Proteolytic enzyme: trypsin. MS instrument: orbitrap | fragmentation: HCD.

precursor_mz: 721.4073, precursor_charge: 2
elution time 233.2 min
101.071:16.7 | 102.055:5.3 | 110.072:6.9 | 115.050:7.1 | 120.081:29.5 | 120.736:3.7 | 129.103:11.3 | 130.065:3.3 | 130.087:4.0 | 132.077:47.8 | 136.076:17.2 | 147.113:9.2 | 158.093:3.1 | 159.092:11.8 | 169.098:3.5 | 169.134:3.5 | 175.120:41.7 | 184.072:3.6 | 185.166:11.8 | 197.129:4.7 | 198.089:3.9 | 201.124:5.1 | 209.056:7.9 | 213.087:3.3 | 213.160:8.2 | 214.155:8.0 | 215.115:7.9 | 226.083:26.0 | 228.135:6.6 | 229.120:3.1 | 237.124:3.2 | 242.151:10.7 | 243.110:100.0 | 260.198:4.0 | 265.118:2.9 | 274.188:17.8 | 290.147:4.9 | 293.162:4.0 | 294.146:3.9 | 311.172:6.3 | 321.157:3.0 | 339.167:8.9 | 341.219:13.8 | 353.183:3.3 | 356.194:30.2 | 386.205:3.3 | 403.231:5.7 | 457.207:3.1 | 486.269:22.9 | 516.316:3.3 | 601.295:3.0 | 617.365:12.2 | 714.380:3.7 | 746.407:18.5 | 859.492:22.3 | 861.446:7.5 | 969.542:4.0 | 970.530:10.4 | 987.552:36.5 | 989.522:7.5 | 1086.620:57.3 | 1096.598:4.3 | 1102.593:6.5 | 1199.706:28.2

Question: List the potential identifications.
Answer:
  NQIVQLETILDR, probability 99%

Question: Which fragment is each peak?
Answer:
y1 175.120
y2 290.147
y3 403.231
y4 516.316
y5 617.365
y6 746.407
y7 859.492
y8 987.552
y9 1086.620
y10 1199.706
b2 243.110
b3 356.194
y1-NH3 158.093
y3-NH3 386.205
y8-H2O 969.542
y8-NH3 970.530
b2-NH3 226.083
b3-NH3 339.167
a2 215.115
int(LD-CO) 201.124
int(QI-CO) 214.155
int(VQ) 228.135
int(LD) 229.120
int(QI) 242.151
imm Q 101.071
imm E 102.055
Probably mixed in: VLQLQFIDPDVR [z=2] - b2 213.160, y2 274.188, b3 341.219, y4 486.269, y5 601.295, y6 714.380, y7 861.446, y9 1102.593